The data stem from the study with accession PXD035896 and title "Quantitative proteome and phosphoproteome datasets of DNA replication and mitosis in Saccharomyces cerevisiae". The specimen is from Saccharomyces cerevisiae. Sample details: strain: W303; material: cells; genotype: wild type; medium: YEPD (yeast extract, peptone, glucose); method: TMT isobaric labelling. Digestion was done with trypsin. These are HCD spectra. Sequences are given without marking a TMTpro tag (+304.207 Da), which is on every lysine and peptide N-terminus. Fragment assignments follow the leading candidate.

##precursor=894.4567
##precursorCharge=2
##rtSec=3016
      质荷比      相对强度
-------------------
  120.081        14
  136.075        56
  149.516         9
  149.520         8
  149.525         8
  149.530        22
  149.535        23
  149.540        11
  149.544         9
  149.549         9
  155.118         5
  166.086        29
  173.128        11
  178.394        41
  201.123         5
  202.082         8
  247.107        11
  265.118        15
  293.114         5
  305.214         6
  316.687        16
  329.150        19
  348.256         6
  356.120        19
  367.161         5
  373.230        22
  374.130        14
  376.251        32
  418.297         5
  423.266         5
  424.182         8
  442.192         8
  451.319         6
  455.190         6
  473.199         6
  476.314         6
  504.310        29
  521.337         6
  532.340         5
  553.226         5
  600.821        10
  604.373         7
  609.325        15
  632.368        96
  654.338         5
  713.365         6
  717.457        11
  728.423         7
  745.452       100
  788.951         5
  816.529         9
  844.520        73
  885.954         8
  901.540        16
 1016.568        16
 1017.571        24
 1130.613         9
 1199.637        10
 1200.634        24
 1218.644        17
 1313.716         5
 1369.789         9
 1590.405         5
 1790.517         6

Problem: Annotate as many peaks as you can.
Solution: 166.086 [y1] | 329.150 [y2] | 376.251 [b1] | 504.310 [b2] | 632.368 [b3] | 745.452 [b4] | 844.520 [b5] | 901.540 [b6] | 1016.568 [b7] | 1130.613 [b8] | 728.423 [b4-NH3] | 1199.637 [b9-H2O] | 348.256 [a1] | 476.314 [a2] | 604.373 [a3] | 717.457 [a4] | 816.529 [a5] | 885.954 [precursor-NH3^2] | 173.128 [internal-SI-CO] | 201.123 [internal-SI] | 202.082 [internal-NS] | 265.118 [internal-EY-CO] | 293.114 [internal-EY] | 374.130 [internal-GDNS] | 120.081 [imm(F)] | 136.075 [imm(Y)] | 305.214 [intact tag]

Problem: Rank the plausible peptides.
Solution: AQQLVGDNSIEYF
Confidence: high
Also possible: none found